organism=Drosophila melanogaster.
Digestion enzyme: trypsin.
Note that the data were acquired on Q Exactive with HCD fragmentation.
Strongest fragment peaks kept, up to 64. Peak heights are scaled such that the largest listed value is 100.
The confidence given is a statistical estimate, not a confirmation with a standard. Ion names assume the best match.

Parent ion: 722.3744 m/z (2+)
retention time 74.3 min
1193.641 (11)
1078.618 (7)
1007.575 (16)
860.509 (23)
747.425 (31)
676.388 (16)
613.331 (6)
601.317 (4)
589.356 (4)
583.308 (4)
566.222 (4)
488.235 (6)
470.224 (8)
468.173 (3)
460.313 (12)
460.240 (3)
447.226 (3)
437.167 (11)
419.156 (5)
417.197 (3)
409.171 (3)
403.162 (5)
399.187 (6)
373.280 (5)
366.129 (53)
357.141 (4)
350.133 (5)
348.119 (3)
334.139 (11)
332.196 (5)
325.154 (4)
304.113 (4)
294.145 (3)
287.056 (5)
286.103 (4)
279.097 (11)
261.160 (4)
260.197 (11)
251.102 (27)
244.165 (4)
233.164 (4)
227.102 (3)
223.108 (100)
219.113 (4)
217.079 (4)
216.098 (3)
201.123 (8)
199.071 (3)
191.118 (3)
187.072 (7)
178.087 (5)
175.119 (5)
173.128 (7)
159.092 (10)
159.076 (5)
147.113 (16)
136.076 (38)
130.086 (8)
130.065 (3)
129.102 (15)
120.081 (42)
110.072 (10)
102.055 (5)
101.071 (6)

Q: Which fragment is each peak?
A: 147.113 -> y1 +K; 260.197 -> y2 +I; 373.280 -> y3 +L; 460.313 -> y4 +S; 589.356 -> y5 +E; 676.388 -> y6 +S; 747.425 -> y7 +A; 860.509 -> y8 +L; 1007.575 -> y9 +F; 1078.618 -> y10 +A; 1193.641 -> y11 +D; 251.102 -> b2 +SY; 366.129 -> b3 +D; 437.167 -> b4 +A; 129.102 -> y1-H2O; 130.086 -> y1-NH3; 348.119 -> b3-H2O; 419.156 -> b4-H2O; 566.222 -> b5-H2O; 223.108 -> a2; 409.171 -> a4; 159.076 -> internal-AS; 173.128 -> internal-SL-CO; 187.072 -> internal-DA; 191.118 -> internal-AF-CO; 201.123 -> internal-SL; 219.113 -> internal-AF; 233.164 -> internal-FL-CO; 261.160 -> internal-FL; 279.097 -> internal-YD; 286.103 -> internal-SES-H2O; 304.113 -> internal-SES; 332.196 -> internal-AFL; 334.139 -> internal-DAF; 350.133 -> internal-YDA; 417.197 -> internal-SESL; 447.226 -> internal-DAFL; 102.055 -> E immonium; 120.081 -> F immonium; 136.076 -> Y immonium

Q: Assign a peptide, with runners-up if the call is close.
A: SYDAFLASESLIK (near certain)

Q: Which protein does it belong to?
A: Large ribosomal subunit protein uL1 (RpL10Ab, Q9VTP4), residues 106 to 118.